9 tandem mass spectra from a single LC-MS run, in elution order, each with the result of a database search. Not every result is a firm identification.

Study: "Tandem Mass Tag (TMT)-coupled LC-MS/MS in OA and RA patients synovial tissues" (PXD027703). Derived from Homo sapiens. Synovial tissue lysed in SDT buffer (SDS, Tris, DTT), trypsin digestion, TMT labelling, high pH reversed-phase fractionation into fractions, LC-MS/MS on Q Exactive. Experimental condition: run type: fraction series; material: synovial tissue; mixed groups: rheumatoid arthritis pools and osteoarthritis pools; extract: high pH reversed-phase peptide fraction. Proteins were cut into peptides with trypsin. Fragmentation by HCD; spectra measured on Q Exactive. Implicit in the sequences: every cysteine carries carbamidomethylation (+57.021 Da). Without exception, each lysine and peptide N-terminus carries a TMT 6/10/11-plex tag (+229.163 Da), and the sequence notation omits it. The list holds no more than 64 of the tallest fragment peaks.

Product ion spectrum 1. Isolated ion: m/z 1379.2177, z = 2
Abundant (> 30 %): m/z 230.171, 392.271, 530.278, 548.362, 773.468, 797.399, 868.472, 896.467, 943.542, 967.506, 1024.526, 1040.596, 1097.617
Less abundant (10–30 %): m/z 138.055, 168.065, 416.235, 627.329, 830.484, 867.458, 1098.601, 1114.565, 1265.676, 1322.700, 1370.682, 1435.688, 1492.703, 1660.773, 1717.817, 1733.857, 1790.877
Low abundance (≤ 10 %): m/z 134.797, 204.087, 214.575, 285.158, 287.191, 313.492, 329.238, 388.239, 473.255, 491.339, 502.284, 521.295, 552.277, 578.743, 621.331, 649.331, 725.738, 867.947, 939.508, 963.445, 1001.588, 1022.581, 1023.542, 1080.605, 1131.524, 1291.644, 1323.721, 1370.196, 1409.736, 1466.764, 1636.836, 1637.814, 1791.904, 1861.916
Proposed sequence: unassigned

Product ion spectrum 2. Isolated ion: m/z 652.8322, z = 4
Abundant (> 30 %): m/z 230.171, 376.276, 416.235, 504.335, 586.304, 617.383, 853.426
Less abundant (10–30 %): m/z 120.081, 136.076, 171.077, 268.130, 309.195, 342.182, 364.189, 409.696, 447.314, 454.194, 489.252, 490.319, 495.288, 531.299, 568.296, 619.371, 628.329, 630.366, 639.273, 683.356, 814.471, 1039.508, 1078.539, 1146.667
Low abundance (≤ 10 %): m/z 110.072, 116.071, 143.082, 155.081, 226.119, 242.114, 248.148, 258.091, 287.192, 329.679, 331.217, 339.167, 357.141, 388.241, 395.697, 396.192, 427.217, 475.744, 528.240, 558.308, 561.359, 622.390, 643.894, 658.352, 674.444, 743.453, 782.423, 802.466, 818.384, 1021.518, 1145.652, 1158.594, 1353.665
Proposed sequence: GEP(ox)GPP(ox)GPAGFAGPP(ox)GADGQP(ox)GAK - 70%
Fragment matches: [(120.08, "Imm-F"), (143.08, "int. P(ox)G-CO"), (155.08, "int. GP"), (171.08, "int. P(ox)G"), (226.12, "int. GPA"), (230.17, "intact tag"), (242.11, "int. QP(ox)"), (268.13, "int. P(ox)GP"), (287.19, "b1"), (309.20, "y4++"), (339.17, "int. P(ox)GPA"), (357.14, "int. P(ox)GAD"), (376.28, "y1"), (388.24, "a2"), (416.24, "b2"), (447.31, "y2"), (454.19, "int. PP(ox)GAD"), (504.34, "y3"), (558.31, "a4"), (568.30, "b4-H2O"), (586.30, "b4"), (617.38, "y4"), (628.33, "y11++"), (683.36, "b5"), (802.47, "y6"), (853.43, "b7"), (1021.52, "b9"), (1078.54, "b10"), (1158.59, "y10"), (1353.67, "b13")]

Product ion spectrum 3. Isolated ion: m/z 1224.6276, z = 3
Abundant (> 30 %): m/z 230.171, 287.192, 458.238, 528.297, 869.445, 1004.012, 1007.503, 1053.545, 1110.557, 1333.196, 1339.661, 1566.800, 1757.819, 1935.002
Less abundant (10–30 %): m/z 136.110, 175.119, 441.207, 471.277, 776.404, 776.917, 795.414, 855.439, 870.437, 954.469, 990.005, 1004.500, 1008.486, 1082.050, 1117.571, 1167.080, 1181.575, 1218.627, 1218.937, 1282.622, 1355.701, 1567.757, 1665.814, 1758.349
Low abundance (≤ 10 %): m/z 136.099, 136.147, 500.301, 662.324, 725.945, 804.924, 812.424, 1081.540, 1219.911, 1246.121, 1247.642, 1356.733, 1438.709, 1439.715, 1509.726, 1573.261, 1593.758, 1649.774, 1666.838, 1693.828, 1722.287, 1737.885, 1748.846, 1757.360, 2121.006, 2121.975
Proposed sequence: GPSGPP(ox)GP(ox)DGNKGEP(ox)GVVGAVGTAGPSGPSGLPGER - 65%
Fragment matches: [(175.12, "y1"), (230.17, "intact tag"), (287.19, "b1"), (441.21, "y4-NH3"), (458.24, "y4"), (471.28, "b3"), (500.30, "a4"), (528.30, "b4"), (776.40, "b12++"), (795.41, "b7"), (804.92, "b13++"), (812.42, "y8"), (869.45, "y9"), (954.47, "b16++"), (1004.01, "b17++"), (1053.55, "y11"), (1082.05, "b19++"), (1110.56, "y12"), (1117.57, "b20++"), (1181.58, "y13"), (1218.63, "precursor-H2O+++"), (1218.94, "precursor-NH3+++"), (1246.12, "b23++"), (1282.62, "y14"), (1339.66, "y15"), (1438.71, "y16"), (1439.72, "y16 13C"), (1566.80, "y18"), (1737.89, "b14"), (1935.00, "y22")]

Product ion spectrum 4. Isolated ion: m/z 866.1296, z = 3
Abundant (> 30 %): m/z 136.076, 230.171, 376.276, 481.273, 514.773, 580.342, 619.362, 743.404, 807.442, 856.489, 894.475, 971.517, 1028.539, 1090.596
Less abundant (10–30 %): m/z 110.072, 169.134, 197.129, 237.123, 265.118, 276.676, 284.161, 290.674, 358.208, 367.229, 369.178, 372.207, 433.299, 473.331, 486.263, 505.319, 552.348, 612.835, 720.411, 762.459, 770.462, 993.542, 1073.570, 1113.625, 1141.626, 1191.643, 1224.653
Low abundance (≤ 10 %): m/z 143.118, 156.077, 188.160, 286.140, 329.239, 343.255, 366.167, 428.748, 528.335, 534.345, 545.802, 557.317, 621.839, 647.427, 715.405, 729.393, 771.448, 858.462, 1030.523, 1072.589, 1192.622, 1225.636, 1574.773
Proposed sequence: HNVYIN(deam)GITYTPVSSTNEK - 99%
Fragment matches: [(110.07, "Imm-H"), (136.08, "Imm-Y"), (169.13, "int. PV-CO"), (197.13, "int. PV"), (230.17, "intact tag"), (237.12, "int. TY-CO"), (265.12, "int. TY"), (284.16, "int. PVS"), (286.14, "int. IN(deam)G"), (290.67, "b3++"), (366.17, "int. TYT"), (367.23, "b1"), (372.21, "b4++"), (376.28, "y1"), (428.75, "b5++"), (481.27, "b2"), (486.26, "b6++"), (505.32, "y2"), (514.77, "b7++"), (545.80, "y8++"), (552.35, "a3"), (580.34, "b3"), (612.84, "b9-H2O++"), (619.36, "y3"), (621.84, "b9++"), (720.41, "y4"), (743.40, "b4"), (807.44, "y5"), (856.49, "b5"), (894.48, "y6"), (971.52, "b6"), (993.54, "y7"), (1028.54, "b7"), (1072.59, "y8-H2O"), (1073.57, "y8-NH3"), (1090.60, "y8"), (1113.63, "a8"), (1141.63, "b8"), (1191.64, "y9"), (1224.65, "b9-H2O"), (1225.64, "b9-NH3")]

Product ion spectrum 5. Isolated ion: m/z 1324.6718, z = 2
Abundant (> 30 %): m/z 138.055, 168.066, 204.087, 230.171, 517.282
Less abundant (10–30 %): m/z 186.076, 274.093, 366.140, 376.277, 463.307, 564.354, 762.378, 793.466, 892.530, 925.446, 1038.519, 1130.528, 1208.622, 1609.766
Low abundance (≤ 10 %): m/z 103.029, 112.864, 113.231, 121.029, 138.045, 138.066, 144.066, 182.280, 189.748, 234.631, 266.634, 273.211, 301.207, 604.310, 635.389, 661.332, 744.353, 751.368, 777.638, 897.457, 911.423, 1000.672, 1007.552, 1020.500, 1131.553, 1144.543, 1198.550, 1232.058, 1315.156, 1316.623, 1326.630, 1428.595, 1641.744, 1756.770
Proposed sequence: ATDSGTYICQLSNDVGTATSK at M+1 - 95%
Fragment matches: [(230.17, "intact tag"), (273.21, "a1"), (301.21, "b1"), (376.28, "y1"), (463.31, "y2"), (517.28, "b3"), (564.35, "y3"), (604.31, "b4"), (635.39, "y4"), (661.33, "b5"), (762.38, "b6"), (793.47, "y6"), (892.53, "y7"), (925.45, "b7"), (1007.55, "y8"), (1020.50, "b8-H2O"), (1038.52, "b8"), (1198.55, "b9"), (1208.62, "y10"), (1315.16, "precursor-H2O++"), (1326.63, "b10")]

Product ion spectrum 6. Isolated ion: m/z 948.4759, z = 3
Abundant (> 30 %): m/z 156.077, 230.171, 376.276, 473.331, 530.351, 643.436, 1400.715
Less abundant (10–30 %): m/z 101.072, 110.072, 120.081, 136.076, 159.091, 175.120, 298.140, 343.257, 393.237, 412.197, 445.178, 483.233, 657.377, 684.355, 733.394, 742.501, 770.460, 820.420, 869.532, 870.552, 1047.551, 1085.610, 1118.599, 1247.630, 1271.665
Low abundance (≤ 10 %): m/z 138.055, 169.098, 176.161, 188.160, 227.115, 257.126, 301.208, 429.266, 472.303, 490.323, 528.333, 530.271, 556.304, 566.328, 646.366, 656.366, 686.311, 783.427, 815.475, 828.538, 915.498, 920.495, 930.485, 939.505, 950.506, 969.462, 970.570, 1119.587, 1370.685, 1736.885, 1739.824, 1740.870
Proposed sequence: IESSSSQVAEGQTLDLNCLVAGQAH - 99%
Fragment matches: [(101.07, "Imm-Q"), (110.07, "Imm-H"), (156.08, "y1"), (227.12, "y2"), (230.17, "intact tag"), (257.13, "int. AGQ"), (343.26, "b1"), (412.20, "y4"), (472.30, "b2"), (483.23, "y5"), (646.37, "b4"), (733.39, "b5"), (820.42, "b6"), (930.49, "b7-H2O"), (969.46, "y9"), (1047.55, "b8"), (1118.60, "b9"), (1247.63, "b10")]

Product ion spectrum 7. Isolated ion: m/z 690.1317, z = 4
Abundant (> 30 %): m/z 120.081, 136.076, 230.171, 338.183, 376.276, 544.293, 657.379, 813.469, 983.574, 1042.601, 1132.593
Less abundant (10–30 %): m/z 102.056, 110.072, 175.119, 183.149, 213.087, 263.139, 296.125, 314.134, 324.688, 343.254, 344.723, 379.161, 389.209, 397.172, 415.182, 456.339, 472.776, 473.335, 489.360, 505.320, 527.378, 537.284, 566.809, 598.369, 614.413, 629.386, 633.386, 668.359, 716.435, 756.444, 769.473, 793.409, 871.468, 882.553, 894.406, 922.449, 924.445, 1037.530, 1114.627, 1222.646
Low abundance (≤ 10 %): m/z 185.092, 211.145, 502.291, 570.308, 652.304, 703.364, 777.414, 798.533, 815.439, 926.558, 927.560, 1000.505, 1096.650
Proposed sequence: AENIVGLGLPDTTIPIECQEK at M+2 - 99%
Fragment matches: [(102.06, "Imm-E"), (230.17, "intact tag"), (296.13, "int. PDT-H2O"), (314.13, "int. PDT"), (376.28, "y1"), (415.18, "int. PDTT"), (505.32, "y2"), (544.29, "b3"), (629.39, "a4"), (657.38, "b4"), (756.44, "b5"), (793.41, "y4"), (813.47, "b6"), (922.45, "y5"), (926.56, "b7"), (927.56, "b7 13C"), (983.57, "b8"), (1096.65, "b9"), (1132.59, "y7")]

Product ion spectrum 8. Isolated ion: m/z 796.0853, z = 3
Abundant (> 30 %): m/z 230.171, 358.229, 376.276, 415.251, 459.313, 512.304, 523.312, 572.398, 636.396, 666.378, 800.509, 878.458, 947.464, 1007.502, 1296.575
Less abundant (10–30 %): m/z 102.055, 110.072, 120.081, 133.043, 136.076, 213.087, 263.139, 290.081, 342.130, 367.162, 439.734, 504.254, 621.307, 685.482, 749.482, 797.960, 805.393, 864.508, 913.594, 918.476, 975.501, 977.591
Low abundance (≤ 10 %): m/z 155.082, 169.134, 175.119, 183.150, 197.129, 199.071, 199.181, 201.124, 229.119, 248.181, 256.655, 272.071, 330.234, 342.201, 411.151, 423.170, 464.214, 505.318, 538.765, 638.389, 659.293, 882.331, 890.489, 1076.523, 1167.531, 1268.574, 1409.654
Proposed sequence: QGPPGPDECEILDIIM(ox)K - 99%
Fragment matches: [(102.06, "Imm-E"), (133.04, "Imm-C(cam)"), (155.08, "int. GP"), (201.12, "int. LD-CO"), (213.09, "int. PD"), (229.12, "int. LD"), (230.17, "intact tag"), (272.07, "int. EC-H2O"), (290.08, "int. EC"), (330.23, "a1"), (342.13, "int. PDE"), (342.20, "int. ILD"), (358.23, "b1"), (367.16, "int. PGPD"), (376.28, "y1"), (415.25, "b2"), (459.31, "y2-CH4SO"), (464.21, "int. PPGPD"), (512.30, "b3"), (523.31, "y2"), (572.40, "y3-CH4SO"), (636.40, "y3"), (666.38, "b5"), (685.48, "y4-CH4SO"), (749.48, "y4"), (800.51, "y5-CH4SO"), (864.51, "y5"), (878.46, "b7"), (913.59, "y6-CH4SO"), (977.59, "y6"), (1007.50, "b8"), (1167.53, "b9"), (1268.57, "a10"), (1296.58, "b10"), (1409.65, "b11")]

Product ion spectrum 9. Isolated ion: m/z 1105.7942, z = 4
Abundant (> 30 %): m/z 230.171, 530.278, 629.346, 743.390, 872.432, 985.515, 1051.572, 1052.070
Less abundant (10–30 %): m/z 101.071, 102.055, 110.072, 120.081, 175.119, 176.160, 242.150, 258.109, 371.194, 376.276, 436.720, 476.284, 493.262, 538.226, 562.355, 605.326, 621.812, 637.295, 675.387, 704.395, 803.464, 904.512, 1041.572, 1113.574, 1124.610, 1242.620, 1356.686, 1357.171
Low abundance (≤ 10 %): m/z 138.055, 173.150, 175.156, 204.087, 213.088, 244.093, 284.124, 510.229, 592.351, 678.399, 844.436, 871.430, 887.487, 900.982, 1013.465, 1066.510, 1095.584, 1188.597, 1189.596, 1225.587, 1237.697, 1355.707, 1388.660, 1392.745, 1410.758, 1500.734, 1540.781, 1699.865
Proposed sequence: NADVNELQEIASEPDSTHVYNVAEFDLM(ox)HTVVESLTR at M+2 - 85%
Fragment matches: [(101.07, "Imm-Q"), (102.06, "Imm-E"), (110.07, "Imm-H"), (120.08, "Imm-F"), (175.12, "y1"), (213.09, "int. PD"), (230.17, "intact tag"), (242.15, "int. LQ"), (244.09, "int. NE"), (258.11, "int. QE"), (371.19, "int. ELQ"), (476.28, "y4"), (530.28, "b3"), (538.23, "int. PDSTH"), (605.33, "y5"), (629.35, "b4"), (637.30, "int. PDSTHV"), (704.40, "y6"), (743.39, "b5"), (803.46, "y7"), (844.44, "a6"), (872.43, "b6"), (887.49, "y8-NH3"), (904.51, "y8"), (985.52, "b7"), (1041.57, "y9"), (1113.57, "b8"), (1124.61, "y10-CH4SO"), (1188.60, "y10"), (1189.60, "y10 13C"), (1225.59, "b9-NH3"), (1237.70, "y11-CH4SO"), (1242.62, "b9"), (1355.71, "b10"), (1388.66, "y24++"), (1699.87, "y15-CH4SO")]